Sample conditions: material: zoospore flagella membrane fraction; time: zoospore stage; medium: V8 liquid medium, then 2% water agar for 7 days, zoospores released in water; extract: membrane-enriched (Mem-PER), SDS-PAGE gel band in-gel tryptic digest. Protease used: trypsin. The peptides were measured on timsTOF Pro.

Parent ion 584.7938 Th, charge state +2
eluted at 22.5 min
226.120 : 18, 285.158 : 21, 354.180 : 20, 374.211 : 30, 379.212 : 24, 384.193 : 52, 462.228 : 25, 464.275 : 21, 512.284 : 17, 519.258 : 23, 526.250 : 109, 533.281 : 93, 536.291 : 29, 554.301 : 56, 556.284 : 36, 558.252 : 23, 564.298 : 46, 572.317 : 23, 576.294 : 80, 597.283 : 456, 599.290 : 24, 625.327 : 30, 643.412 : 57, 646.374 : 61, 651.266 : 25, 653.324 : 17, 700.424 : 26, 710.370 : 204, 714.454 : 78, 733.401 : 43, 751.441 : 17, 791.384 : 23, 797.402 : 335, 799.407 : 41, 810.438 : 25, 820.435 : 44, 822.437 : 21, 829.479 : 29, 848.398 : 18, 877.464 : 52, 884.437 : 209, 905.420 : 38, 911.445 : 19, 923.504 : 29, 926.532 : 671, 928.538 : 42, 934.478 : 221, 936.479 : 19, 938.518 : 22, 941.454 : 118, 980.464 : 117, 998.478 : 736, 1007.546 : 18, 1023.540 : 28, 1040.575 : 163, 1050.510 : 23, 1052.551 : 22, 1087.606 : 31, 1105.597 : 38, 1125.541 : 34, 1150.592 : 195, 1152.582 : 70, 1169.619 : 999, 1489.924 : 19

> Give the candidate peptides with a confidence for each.
GLGGSSIAM[Oxidation]FGR
Confidence: very high, 99%

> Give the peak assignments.
285.158 -> b4; 354.180 -> b5-18; 379.212 -> y3; 462.228 -> y9-18^2+; 526.250 -> y4; 554.301 -> b7-18; 556.284 -> y11^2+; 597.283 -> y5; 625.327 -> b8-18; 646.374 -> y6-64; 710.370 -> y6; 733.401 -> y7-64; 797.402 -> y7; 820.435 -> y8-64; 877.464 -> y9-64; 884.437 -> y8; 934.478 -> y10-64; 941.454 -> y9; 980.464 -> y10-18; 998.478 -> y10

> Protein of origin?
H(+)-exporting diphosphatase (AM588_10003207, A0A0W8D627), residues 206 to 217; number of other genes with the same peptide: 3.

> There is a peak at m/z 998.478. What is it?
Assignment for m/z 998.478: y10, i.e. the last 10 residues (GGSSIAMFGR), charge 1+.

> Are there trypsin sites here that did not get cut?
No missed sites.